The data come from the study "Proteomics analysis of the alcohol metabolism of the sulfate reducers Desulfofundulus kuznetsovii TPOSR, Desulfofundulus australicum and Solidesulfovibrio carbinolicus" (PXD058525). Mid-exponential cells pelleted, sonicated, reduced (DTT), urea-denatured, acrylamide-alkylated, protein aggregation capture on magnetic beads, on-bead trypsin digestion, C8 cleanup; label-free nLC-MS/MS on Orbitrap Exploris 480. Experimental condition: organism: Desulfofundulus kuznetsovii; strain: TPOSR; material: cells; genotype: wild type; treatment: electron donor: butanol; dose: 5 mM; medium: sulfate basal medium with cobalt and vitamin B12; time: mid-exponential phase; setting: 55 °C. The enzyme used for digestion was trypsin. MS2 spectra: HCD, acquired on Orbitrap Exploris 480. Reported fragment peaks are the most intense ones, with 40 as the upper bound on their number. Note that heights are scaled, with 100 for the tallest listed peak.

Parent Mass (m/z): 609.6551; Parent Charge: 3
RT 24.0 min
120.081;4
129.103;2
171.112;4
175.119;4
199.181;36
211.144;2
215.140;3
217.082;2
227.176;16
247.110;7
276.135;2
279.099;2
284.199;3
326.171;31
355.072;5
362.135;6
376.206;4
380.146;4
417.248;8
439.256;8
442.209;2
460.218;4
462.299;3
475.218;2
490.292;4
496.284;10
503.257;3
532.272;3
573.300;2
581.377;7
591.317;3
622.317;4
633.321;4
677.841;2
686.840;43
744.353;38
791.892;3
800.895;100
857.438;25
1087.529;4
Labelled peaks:
m/z 175.119: y1
m/z 417.248: y3
m/z 532.272: y4
m/z 633.321: y5
m/z 1087.529: y9
m/z 622.317: y10++
m/z 686.840: y11++
m/z 744.353: y12++
m/z 800.895: y13++
m/z 857.438: y14++
m/z 227.176: b2
m/z 677.841: y11-H2O++
m/z 791.892: y13-H2O++
m/z 199.181: a2
m/z 217.082: internal TD
What it could be:
- LLIDERPEEVTDIER 99%
Mods: none; Molecular formula: C78H131N21O29; Monoisotopic mass: 1825.9422 Da; Precursor error: +0.7 ppm; Share of listed intensity explained: 69%; Bond coverage: 10 of 14; Specificity: one end was not made by the enzyme